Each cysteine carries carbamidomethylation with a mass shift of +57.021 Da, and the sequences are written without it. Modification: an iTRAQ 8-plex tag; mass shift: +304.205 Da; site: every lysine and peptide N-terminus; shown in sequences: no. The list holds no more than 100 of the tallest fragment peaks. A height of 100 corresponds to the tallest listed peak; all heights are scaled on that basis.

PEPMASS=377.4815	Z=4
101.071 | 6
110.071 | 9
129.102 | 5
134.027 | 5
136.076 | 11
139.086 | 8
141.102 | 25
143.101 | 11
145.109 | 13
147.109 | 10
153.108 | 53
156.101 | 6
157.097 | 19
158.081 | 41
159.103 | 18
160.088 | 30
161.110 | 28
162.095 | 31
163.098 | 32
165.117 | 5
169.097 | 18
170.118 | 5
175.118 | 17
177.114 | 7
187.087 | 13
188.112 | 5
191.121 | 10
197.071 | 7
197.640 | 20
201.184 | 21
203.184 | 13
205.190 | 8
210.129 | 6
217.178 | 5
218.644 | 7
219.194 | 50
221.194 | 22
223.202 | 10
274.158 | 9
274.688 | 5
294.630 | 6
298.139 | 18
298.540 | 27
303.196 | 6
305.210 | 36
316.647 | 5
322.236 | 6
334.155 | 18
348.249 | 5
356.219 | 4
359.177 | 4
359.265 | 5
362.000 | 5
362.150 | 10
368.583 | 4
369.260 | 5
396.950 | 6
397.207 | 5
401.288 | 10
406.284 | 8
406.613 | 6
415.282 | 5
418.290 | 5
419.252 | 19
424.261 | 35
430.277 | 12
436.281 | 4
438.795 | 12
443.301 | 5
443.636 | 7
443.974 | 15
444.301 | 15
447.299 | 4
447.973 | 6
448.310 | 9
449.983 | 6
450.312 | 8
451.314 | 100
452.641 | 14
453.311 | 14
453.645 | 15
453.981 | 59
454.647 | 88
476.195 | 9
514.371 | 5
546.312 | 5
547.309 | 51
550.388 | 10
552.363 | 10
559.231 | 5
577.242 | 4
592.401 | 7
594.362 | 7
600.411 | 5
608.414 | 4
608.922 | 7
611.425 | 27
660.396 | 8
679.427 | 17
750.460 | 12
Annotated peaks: y1 = 451.314, y2 = 550.388, y3 = 679.427, y4 = 750.460, y5(2+) = 424.261, b1 = 419.252, b2 = 547.309, b3 = 660.396, immonium Q = 101.071, tag ion = 305.210
Interpretation: NQIPAEVK
Probability: 99%
Alternative assignments: n/a
Mods: only the fixed ones
Molecular formula: C53[13C]14H115N17[15N]2O19
Calculated monoisotopic mass: 1505.9027 Da
Share of listed intensity explained: 20%
Source protein: Cytochrome f (petA, A0T0C9)
Taxon: Phaeodactylum tricornutum
Measured neutral mass: 1505.897 Da
Order not shown by the fragments: none

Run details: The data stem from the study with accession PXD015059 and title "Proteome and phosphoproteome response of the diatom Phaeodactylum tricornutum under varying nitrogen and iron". Material from Phaeodactylum tricornutum was analysed. The sample: material: cells. Protein cleavage by trypsin. Acquisition instrument: LTQ Orbitrap Velos.